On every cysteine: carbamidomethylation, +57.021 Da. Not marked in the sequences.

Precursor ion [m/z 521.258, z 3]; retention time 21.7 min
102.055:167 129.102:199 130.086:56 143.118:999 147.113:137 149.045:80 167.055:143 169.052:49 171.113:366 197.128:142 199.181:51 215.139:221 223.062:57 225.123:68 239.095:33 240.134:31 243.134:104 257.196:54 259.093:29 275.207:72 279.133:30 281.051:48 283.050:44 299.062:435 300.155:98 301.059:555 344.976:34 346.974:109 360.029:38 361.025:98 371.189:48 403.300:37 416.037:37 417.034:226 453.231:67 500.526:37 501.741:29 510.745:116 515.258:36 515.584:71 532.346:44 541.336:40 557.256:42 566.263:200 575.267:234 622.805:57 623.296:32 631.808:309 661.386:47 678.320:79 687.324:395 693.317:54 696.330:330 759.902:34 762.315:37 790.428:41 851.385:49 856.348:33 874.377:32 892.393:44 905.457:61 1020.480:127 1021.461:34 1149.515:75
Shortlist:
- GLELEDDEEEKKK	0.99
Modified residues: none; Formula: C65H108N16O28; Monoisotopic mass: 1560.7519 Da; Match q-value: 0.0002; Protein: Heat shock protein 90 (BN1205_082150, A0A0F7V6Y1); Residues: 525-537; Observed mass: 1560.752 Da; Order taken from the database: G1-L2
Peak assignments:
102.055 167 Imm-E
129.102 199 y1-H2O
130.086 56 y1-NH3
143.118 999 a2
147.113 137 y1
149.045 80 n/a
167.055 143 n/a
169.052 49 n/a
171.113 366 b2
197.128 142 n/a
199.181 51 n/a
215.139 221 internal-LE-CO
223.062 57 n/a
225.123 68 internal-LE-H2O
239.095 33 n/a
240.134 31 n/a
243.134 104 internal-LE
257.196 54 y2-H2O
259.093 29 internal-EE
275.207 72 y2
279.133 30 n/a
281.051 48 n/a
283.050 44 n/a
299.062 435 n/a
300.155 98 b3
301.059 555 n/a
344.976 34 n/a
346.974 109 n/a
360.029 38 n/a
361.025 98 n/a
371.189 48 n/a
403.300 37 y3
416.037 37 n/a
417.034 226 n/a
453.231 67 y7^2
500.526 37 n/a
501.741 29 y8-H2O^2
510.745 116 y8^2
515.258 36 precursor-H2O^3
515.584 71 precursor-NH3^3
532.346 44 y4
541.336 40 n/a
557.256 42 n/a
566.263 200 y9-H2O^2
575.267 234 y9^2
622.805 57 y10-H2O^2
623.296 32 y10-NH3^2
631.808 309 y10^2
661.386 47 y5
678.320 79 n/a
687.324 395 y11-H2O^2
693.317 54 n/a
696.330 330 y11^2
759.902 34 n/a
762.315 37 n/a
790.428 41 y6
851.385 49 n/a
856.348 33 n/a
874.377 32 n/a
892.393 44 n/a
905.457 61 y7
1020.480 127 y8
1021.461 34 n/a
1149.515 75 y9

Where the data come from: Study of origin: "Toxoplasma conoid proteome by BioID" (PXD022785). Derived from Toxoplasma gondii RH. About 2 billion tachyzoites given 150 µM biotin for 24 h, lysed in RIPA, streptavidin magnetic bead enrichment, on-bead trypsin digestion, C18 desalting; nano-UPLC C18 30-min gradient, Q Exactive DDA top-20 HCD, positive mode. Recorded for this sample: strain: RH Δku80 TATi; material: tachyzoites; treatment: biotin; dose: 150 µM; time: 24 h; medium: ED1 medium in human foreskin fibroblasts; extract: streptavidin pulldown. Protein digestion was performed with trypsin. Tandem mass spectra were obtained on Q Exactive.